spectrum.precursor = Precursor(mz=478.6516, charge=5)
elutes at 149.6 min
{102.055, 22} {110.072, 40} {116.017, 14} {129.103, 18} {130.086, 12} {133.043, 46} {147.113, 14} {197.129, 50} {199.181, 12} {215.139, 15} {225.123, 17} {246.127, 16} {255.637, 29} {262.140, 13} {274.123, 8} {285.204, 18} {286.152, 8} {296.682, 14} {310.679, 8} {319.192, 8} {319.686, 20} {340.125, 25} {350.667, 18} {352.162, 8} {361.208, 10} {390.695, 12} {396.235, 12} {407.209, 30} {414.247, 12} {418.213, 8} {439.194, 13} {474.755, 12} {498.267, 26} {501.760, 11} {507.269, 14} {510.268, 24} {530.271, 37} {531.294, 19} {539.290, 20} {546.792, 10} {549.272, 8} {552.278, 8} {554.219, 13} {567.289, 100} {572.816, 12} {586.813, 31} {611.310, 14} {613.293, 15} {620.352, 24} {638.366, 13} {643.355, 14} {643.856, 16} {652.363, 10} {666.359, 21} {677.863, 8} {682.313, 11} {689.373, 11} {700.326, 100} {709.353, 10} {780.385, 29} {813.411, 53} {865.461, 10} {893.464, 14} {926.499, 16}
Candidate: ELERGVAGAHGLLC[Carbamidomethyl]LLSDHVDK 0.90
Formula: C102H169N31O33S
Share of listed intensity explained: 67%
Protein: Glyoxylate reductase/hydroxypyruvate reductase (GRHPR, Q9UBQ7)
Location: 44-65
Observed mass: 2388.222 Da
Residues the ladder does not order: E1-L13
Labelled peaks:
mz,ion
102.055,a1
110.072,imm H
129.103,y1-H2O
130.086,y1-NH3
133.043,imm C(cam)
147.113,y1
215.139,a2
225.123,b2-H2O
246.127,int. LC[Carbamidomethyl]-CO
255.637,b4-H2O 2+
262.140,y2
274.123,int. LC[Carbamidomethyl]
286.152,int. ER
340.125,int. SDH
350.667,y6 2+
352.162,int. DHV
361.208,y3
407.209,y7 2+
439.194,int. SDHV
498.267,y4
501.760,b10-H2O 2+
510.268,b4-H2O
530.271,b11-H2O 2+
567.289,b5-H2O
586.813,b12-H2O 2+
613.293,y5
643.355,b13-H2O 2+
643.856,b13-H2O 2+ isotope
652.363,b13 2+
666.359,b6-H2O
682.313,y6-H2O
700.326,y6
813.411,y7
865.461,b9-H2O
926.499,y8

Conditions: Organism of origin: Homo sapiens. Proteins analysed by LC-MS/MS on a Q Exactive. Recorded for this sample: method: Q Exactive, LC-MS/MS. Protease used: trypsin. Acquired with HCD fragmentation.